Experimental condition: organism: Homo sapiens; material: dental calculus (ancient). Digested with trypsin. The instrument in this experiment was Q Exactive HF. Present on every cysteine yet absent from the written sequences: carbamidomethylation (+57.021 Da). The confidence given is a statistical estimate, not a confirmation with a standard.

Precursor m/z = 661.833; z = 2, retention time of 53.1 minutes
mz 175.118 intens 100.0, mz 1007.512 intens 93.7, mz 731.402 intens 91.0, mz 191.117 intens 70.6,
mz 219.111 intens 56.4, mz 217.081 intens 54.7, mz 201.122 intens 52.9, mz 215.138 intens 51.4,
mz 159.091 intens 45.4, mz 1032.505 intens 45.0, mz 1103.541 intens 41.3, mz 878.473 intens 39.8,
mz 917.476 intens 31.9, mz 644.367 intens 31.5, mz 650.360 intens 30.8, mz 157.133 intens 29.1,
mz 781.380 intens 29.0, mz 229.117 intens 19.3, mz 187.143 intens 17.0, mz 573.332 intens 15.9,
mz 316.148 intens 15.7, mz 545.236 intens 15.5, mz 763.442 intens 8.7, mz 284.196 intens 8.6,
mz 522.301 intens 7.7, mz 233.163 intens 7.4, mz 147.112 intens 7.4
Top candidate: TDVEDLQFLSR, 99%
Molecular formula: C57H91N15O21
Matched intensity: 35%
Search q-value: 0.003
Precursor neutral mass: 1321.651 Da
Explained peaks: 175.12 is y1+ | 217.08 is b2+ | 316.15 is b3+ | 522.30 is y4+ | 650.36 is y5+ | 763.44 is y6+ | 878.47 is y7+ | 1007.51 is y8+